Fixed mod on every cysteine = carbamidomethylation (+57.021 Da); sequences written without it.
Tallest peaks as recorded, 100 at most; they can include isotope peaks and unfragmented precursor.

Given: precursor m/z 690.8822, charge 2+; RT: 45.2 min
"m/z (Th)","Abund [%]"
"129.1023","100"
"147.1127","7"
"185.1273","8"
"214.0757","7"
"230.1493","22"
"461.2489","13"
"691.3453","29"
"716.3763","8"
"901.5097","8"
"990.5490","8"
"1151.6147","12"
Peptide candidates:
#1 TKSYEVLVWQK 90%
Modified residues: none
Chemical formula: C65H101N15O18
Theoretical neutral mass: 1379.7449 Da
Precursor mass error: +3.6 ppm
Backbone bonds with an ion: 4 of 10
Ion assignments: y1-H2O (129.1023) | y1 (147.1127) | b2 (230.1493) | y3 (461.2489) | y7 (901.5097) | y9 (1151.6147)

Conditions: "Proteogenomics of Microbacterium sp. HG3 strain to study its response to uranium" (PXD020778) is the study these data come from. The biological source of the sample is Microbacterium sp. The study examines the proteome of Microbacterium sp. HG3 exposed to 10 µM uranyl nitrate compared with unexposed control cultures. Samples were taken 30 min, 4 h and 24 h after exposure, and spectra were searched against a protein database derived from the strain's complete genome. The sample: strain: HG3. Digestion: trypsin. These spectra were measured on Q Exactive HF.